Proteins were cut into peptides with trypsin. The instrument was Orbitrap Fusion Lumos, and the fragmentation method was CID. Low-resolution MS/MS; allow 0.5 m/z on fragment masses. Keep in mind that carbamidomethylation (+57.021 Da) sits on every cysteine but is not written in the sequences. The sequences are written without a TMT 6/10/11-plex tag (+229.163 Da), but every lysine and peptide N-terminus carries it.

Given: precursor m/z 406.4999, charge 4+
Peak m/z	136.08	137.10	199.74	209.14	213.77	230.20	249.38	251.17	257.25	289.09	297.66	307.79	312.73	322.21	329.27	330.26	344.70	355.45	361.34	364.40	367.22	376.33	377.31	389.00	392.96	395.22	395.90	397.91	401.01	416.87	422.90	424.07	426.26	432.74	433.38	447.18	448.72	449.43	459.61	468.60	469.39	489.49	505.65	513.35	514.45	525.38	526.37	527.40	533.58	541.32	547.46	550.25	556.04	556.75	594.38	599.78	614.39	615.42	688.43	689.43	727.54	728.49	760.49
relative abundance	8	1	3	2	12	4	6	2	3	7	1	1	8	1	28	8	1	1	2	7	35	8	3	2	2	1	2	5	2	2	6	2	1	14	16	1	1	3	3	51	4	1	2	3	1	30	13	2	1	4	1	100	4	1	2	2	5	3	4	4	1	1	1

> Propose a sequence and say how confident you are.
VPVYAHITHK
Assignment confidence: 0.99
Could also be: none

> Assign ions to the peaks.
* 136.08 = imm Y
* 213.77 = b2++
* 257.25 = y2++
* 329.27 = b1
* 364.40 = y4++
* 367.22 = y7+++
* 376.33 = y1
* 377.31 = y1 M+1
* 432.74 = y5++
* 468.60 = y6++
* 513.35 = y2
* 525.38 = b3
* 526.37 = b3 M+1
* 550.25 = y7++
* 556.04 = b8++
* 614.39 = y3
* 688.43 = b4

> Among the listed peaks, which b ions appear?
b1, b2, b3, b4 and b8.

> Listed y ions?
y1, y2, y3, y4, y5, y6 and y7.

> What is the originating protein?
DDB1- and CUL4-associated factor 12 (DCAF12, Q5T6F0), residues 229 to 238.